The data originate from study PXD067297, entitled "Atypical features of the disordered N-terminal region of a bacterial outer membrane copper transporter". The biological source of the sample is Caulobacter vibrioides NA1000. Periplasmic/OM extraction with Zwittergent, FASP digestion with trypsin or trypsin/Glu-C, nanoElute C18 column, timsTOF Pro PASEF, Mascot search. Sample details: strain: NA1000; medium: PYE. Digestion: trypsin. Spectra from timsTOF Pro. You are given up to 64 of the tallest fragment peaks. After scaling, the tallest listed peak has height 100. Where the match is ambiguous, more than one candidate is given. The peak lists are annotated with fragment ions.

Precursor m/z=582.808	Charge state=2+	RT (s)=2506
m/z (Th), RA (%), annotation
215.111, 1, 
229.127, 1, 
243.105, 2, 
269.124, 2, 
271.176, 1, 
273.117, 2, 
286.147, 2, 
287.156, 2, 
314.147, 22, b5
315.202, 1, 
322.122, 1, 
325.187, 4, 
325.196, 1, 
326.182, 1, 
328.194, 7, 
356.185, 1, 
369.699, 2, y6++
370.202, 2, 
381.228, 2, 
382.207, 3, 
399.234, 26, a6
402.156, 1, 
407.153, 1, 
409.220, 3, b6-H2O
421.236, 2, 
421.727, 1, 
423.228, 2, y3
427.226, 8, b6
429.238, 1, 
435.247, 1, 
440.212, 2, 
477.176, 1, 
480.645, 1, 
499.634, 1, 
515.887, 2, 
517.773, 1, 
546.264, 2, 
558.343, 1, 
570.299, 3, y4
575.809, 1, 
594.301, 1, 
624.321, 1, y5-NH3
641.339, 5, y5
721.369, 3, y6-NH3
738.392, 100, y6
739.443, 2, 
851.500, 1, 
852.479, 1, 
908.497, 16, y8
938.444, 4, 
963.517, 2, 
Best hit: AGGAGIPAFFTR
Assignment confidence: 0.99
Chemical formula: C54H81N15O14
Observed mass: 1163.601 Da